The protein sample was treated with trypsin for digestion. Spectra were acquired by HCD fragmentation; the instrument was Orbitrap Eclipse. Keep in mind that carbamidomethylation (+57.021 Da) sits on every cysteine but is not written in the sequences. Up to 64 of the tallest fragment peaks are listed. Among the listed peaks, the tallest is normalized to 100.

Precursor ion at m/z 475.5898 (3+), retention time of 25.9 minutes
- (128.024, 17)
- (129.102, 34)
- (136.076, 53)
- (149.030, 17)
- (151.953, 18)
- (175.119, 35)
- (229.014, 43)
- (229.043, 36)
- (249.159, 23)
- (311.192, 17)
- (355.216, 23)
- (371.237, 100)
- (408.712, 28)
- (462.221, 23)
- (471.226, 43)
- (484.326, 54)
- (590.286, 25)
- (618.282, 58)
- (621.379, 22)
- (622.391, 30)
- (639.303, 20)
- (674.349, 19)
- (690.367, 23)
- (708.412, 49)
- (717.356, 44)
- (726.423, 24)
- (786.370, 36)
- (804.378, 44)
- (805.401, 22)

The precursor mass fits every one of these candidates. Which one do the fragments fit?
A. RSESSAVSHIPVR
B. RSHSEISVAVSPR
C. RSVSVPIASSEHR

A (RSESSAVSHIPVR).

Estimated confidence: firm
Assigned peaks: y1 (175.119), y5(2+) (311.192), y3 (371.237), b9-H2O(2+) (462.221), b9(2+) (471.226), y4 (484.326), a6 (590.286), b6 (618.282), y5 (621.379), y6 (708.412), b7 (717.356), b8-H2O (786.370), b8 (804.378)